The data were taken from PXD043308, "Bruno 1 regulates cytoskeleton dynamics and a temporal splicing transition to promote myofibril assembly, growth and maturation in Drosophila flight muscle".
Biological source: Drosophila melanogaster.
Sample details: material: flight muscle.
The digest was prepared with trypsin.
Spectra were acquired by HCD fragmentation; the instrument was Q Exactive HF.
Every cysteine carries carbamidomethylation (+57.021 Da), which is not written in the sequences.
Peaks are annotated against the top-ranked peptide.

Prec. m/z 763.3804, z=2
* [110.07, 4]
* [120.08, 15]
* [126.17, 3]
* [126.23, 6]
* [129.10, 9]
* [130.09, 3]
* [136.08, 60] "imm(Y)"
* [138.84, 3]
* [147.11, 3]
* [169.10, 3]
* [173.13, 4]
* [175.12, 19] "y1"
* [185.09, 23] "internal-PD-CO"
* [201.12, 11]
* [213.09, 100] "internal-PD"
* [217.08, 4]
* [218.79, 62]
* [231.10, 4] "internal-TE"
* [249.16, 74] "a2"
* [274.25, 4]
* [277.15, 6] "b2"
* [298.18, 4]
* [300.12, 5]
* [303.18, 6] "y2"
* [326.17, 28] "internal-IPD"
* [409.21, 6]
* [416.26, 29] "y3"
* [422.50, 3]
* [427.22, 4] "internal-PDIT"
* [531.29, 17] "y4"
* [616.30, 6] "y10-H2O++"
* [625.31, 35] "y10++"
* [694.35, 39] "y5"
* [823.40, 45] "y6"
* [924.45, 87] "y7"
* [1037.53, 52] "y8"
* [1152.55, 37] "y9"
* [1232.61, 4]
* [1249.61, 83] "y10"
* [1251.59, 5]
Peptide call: YIPDITEYDIQR (confidence 99%)
Mods: none | Elemental formula: C69H104N16O23 | Precursor error: +0.1 ppm | Explained intensity: 82% | Backbone bonds with an ion: 10 of 11 | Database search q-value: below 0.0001 | Observed mass: 1524.746 Da | Order taken from the database: Y1-I2